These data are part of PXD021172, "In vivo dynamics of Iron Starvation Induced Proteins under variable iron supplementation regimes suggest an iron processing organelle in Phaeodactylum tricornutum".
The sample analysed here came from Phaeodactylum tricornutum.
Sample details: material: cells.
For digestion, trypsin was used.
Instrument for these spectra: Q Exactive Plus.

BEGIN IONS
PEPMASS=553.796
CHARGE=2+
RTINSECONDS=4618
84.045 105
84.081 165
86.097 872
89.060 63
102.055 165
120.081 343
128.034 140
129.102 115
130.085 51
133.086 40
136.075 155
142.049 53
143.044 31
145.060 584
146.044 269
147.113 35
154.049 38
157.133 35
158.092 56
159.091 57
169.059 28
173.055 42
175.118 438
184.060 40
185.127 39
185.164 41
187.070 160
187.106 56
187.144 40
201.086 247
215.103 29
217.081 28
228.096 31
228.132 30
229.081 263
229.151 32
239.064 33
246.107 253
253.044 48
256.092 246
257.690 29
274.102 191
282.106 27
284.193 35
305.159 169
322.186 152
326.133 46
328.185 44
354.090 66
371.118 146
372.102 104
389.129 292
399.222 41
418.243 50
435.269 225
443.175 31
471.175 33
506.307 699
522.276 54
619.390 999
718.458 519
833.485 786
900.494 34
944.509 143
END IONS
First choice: (cam)-DTDVLALFR
Estimated probability: 65%
Close rivals: D(cam)TDVLALFR (prob. 20%)
The site of the modification is ambiguous.
Source protein: Ribulose bisphosphate carboxylase large chain (rbcL, A0A1W6FBN7) | Position in protein: 34-42 | Neutral mass: 1105.577 Da
Ion assignments for the leading candidate: immonium L/I (86.10); immonium F (120.08); a1 (145.06); int LA-CO (157.13); y1-NH3 (158.09); b1 (173.06); y1 (175.12); int LA (185.13); int DV-CO (187.11); int DV (215.10); int TD (217.08); a2 (246.11); b2-H2O (256.09); b2 (274.10); int VLA (284.19); y2-NH3 (305.16); y2 (322.19); int DVL (328.19); b3-H2O (371.12); b3 (389.13); int DVLA (399.22); y3-NH3 (418.24); y3 (435.27); y4 (506.31); y5 (619.39); y6 (718.46); y7 (833.49)